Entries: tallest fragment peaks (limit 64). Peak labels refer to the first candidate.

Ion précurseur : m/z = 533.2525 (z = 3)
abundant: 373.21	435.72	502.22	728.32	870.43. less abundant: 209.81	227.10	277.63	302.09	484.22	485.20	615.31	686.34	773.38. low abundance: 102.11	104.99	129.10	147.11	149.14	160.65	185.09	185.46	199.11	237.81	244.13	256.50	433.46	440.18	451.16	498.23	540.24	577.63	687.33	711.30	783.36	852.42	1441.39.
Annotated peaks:
147.11  y1
373.21  y3
615.31  y5
686.34  y6
773.38  y7
870.43  y8
435.72  y8^2
244.13  b2
502.22  b5
728.32  b7
129.10  y1-18
852.42  y8-18
227.10  b2-17
484.22  b5-18
485.20  b5-17
711.30  b7-17
540.24  b11-18^2
185.09  int PS
498.23  int PSANQ
ID: KDSNGPEPSANQPEK
Certainty: 0.99
Modified residues: none; Chemical formula: C65H104N20O27; Calculated monoisotopic mass: 1596.7380 Da; Matched intensity: 77%; Protein match: 2,5-diketo-D-gluconic acid reductase (BSQ49_02415, A0A3Q8C8T7); Protein positions: 32-46; Organism: Liquorilactobacillus hordei; Precursor neutral mass: 1596.736 Da

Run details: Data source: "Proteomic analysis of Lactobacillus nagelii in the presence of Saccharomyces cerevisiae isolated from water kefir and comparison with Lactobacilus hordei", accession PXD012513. Sample conditions: organism: Liquorilactobacillus hordei; strain: TMW 1.1822; material: whole culture cells; treatment: none (single culture); time: 10 hour; medium: water kefir medium. Proteins were proteolysed with trypsin. Fragmentation by HCD; spectra measured on Q Exactive HF.